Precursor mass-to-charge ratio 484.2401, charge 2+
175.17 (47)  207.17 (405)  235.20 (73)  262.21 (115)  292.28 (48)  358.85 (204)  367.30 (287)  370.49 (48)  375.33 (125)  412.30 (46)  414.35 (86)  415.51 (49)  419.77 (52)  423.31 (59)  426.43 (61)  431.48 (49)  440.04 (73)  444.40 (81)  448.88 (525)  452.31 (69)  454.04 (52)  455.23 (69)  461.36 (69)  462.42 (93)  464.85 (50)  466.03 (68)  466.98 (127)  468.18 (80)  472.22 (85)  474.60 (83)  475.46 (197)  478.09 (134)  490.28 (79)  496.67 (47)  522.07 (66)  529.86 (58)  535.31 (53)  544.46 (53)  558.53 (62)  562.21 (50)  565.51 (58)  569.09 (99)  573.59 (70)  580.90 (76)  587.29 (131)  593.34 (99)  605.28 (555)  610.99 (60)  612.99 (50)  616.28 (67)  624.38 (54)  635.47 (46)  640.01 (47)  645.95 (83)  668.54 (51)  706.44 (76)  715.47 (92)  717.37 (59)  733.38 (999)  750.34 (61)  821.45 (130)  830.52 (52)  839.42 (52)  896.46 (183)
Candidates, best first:
* AYKDDIDK - near certain, 99%
PTMs: none; Elemental formula: C42H66N10O16; Share of listed intensity explained: 57%; Cleavages seen: 7 of 7; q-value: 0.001; Neutral mass: 966.466 Da
Fragment annotation: y(2) +DK 262.21, y(3) +I 375.33, y(4) +D 490.28, y(5) +D 605.28, y(6) +K 733.38, y(6)(2+) 367.30, y(7) +Y 896.46, y(7)(2+) 448.88, b(2) +AY 235.20, b(5) +KDD 593.34, b(6) +I 706.44, b(7) +D 821.45, y(4)-18 472.22, y(5)-18 587.29, y(6)-18 715.47, a(2) 207.17, p-18(2+) 475.46

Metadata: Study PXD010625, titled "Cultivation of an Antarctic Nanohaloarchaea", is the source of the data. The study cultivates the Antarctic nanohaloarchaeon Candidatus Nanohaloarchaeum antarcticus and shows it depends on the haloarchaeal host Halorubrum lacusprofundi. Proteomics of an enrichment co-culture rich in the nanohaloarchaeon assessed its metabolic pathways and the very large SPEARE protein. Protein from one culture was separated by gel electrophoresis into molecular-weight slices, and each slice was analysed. Proteins were cut into peptides with trypsin. Instrument: Orbitrap Fusion Lumos. The fragment scans are low resolution (about ±0.5 m/z).